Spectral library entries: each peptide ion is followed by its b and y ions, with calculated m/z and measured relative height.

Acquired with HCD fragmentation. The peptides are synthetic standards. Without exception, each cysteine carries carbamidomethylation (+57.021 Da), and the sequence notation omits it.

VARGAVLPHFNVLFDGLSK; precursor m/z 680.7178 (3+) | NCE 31
147.11|15% [y1]
171.11|2% [b2]
234.14|33% [y2]
327.21|4% [b3]
334.22|7% [b7^2]
347.23|3% [y3]
382.74|22% [b8^2]
404.25|26% [y4]
451.27|53% [b9^2]
455.27|2% [b5]
519.28|8% [y5]
524.81|18% [b10^2]
554.34|21% [b6]
581.83|45% [b11^2]
631.36|46% [b12^2]
638.84|4% [y11^2]
666.35|16% [y6]
667.42|100% [b7]
687.36|13% [y12^2]
687.90|26% [b13^2]
761.44|7% [b14^2]
764.48|7% [b8]
779.43|23% [y7]
818.95|16% [b15^2]
847.46|27% [b16^2]
857.47|1% [y16^2]
878.50|10% [y8]
901.54|12% [b9]
904.00|4% [b17^2]
947.52|4% [b18^2]
992.54|24% [y9]
1048.61|2% [b10]
1139.61|24% [y10]
1276.67|4% [y11]
1373.72|1% [y12]

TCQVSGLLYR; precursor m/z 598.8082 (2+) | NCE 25
175.12|5% [y1]
262.09|58% [b2]
338.18|10% [y2]
354.71|1% [y6^2]
390.14|34% [b3]
451.27|12% [y3]
468.27|5% [y8^2]
489.21|22% [b4]
548.28|22% [y9^2]
564.35|4% [y4]
576.24|3% [b5]
621.37|27% [y5]
633.27|1% [b6]
708.40|94% [y6]
746.35|2% [b7]
807.47|60% [y7]
859.43|2% [b8]
935.53|100% [y8]
1022.50|1% [b9]
1095.56|1% [y9]

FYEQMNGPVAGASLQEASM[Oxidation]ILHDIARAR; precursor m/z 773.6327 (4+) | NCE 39
175.12|100% [y1]
246.16|13% [y2]
293.69|13% [y5^2]
311.14|57% [b2]
351.21|24% [y6^2]
419.74|12% [y7^2]
440.18|21% [b3]
476.28|12% [y8^2]
532.82|12% [y9^2]
568.24|22% [b4]
586.38|72% [y5]
649.85|15% [y11^2]
685.37|27% [y12^2]
701.41|18% [y6]
741.40|11% [y21^3]
749.89|30% [y13^2]
813.92|32% [y14^2]
838.46|40% [y7]
913.98|14% [y16^2]
949.50|11% [y17^2]
951.55|9% [y8]
978.01|21% [y18^2]
1013.53|36% [y19^2]

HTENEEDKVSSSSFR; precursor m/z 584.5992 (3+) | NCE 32
175.12|4% [y1]
239.11|14% [b2]
306.12|2% [b5^2]
322.19|1% [y2]
368.16|2% [b3]
385.20|1% [y7^2]
409.22|2% [y3]
449.24|8% [y8^2]
482.20|4% [b4]
492.21|1% [b8^2]
496.25|8% [y4]
506.76|5% [y9^2]
541.74|12% [b9^2]
571.28|3% [y10^2]
583.28|21% [y5]
585.26|23% [b10^2]
611.24|11% [b5]
635.80|1% [y11^2]
670.32|100% [y6]
692.82|5% [y12^2]
740.28|16% [b6]
757.34|9% [y13^2]
769.38|41% [y7]
807.87|20% [y14^2]
855.31|25% [b7]
897.48|4% [y8]
983.41|7% [b8]
1012.51|4% [y9]
1141.55|1% [y10]
1270.59|1% [y11]
1384.63|1% [y12]

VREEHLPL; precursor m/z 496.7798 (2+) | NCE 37
132.10|1% [y1]
229.15|100% [y2]
256.18|2% [b2]
326.16|13% [b5^2]
342.24|2% [y3]
382.71|2% [b6^2]
385.22|2% [b3]
514.26|25% [b4]
651.32|58% [b5]
764.40|17% [b6]

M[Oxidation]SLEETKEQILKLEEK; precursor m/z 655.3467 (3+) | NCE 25
147.11|12% [y1]
235.07|40% [b2]
276.16|39% [y2]
323.69|1% [y5^2]
348.16|34% [b3]
380.23|4% [y6^2]
405.20|3% [y3]
436.78|2% [y7^2]
477.20|10% [b4]
482.72|3% [b8^2]
500.81|7% [y8^2]
518.28|9% [y4]
546.75|11% [b9^2]
565.33|5% [y9^2]
603.29|8% [b10^2]
606.24|7% [b5]
629.37|6% [y10^2]
646.38|15% [y5]
659.83|2% [b11^2]
679.90|24% [y11^2]
707.29|3% [b6]
744.42|39% [y12^2]
759.46|22% [y6]
780.42|4% [b13^2]
808.94|100% [y13^2]
835.39|2% [b7]
844.94|42% [b14^2]
865.48|73% [y14^2]
872.55|9% [y7]
909.00|33% [y15^2]
964.43|5% [b8]
1000.60|4% [y8]
1092.49|5% [b9]
1129.65|3% [y9]
1205.57|2% [b10]
1318.66|4% [b11]

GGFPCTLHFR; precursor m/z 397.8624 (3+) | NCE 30
115.05|6% [b2]
175.12|18% [y1]
230.13|6% [y3^2]
262.12|3% [b3]
286.67|2% [y4^2]
322.19|26% [y2]
337.19|4% [y5^2]
417.21|38% [y6^2]
459.25|34% [y3]
465.73|100% [y7^2]
539.27|3% [y8^2]
572.33|27% [y4]
673.38|77% [y5]
833.41|82% [y6]
930.46|3% [y7]

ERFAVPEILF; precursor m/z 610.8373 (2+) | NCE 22
166.09|12% [y1]
279.17|40% [y2]
392.25|2% [y3]
415.21|6% [b7^2]
471.76|54% [b8^2]
504.26|1% [b4]
528.30|42% [b9^2]
603.32|43% [b5]
618.35|31% [y5]
717.42|1% [y6]
829.42|29% [b7]
942.50|100% [b8]
1055.59|15% [b9]